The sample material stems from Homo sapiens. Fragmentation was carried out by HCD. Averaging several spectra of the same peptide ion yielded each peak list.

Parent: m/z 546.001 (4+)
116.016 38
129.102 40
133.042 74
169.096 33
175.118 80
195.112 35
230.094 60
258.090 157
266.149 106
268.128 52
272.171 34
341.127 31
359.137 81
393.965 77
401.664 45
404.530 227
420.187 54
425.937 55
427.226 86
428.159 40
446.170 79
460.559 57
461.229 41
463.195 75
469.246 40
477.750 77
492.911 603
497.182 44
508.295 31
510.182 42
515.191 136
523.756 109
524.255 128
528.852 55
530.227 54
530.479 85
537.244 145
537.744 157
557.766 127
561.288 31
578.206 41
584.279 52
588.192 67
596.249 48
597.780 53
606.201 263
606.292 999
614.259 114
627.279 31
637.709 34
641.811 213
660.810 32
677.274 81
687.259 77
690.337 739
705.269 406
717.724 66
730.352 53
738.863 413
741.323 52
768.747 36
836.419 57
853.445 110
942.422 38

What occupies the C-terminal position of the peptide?
Arginine (R).

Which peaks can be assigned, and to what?
133.04 → immonium C(cam)
169.10 → int PA
175.12 → y1
195.11 → int PP
230.09 → a2
258.09 → b2
266.15 → int PPA
272.17 → y2
341.13 → b3-H2O
359.14 → b3
404.53 → y10+++
427.23 → y7++
428.16 → b4-H2O
446.17 → b4
460.56 → y12+++
477.75 → y8++
492.91 → y13+++
508.30 → y4-NH3
557.77 → y9++
578.21 → a5
588.19 → b5-H2O
597.78 → y10-NH3++
606.20 → b5
606.29 → y10++
641.81 → y11++
677.27 → a6
687.26 → b6-H2O
690.34 → y12++
705.27 → b6
730.35 → y13-NH3++
738.86 → y13++
836.42 → y7-NH3
853.45 → y7

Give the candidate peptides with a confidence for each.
{"PC(cam)TSC(cam)VPPAPC(cam)TPC(cam)APRPR": "99%"}

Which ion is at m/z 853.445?
At m/z 853.445: y7, corresponding to the last 7 residues (PCAPRPR), charge 1+.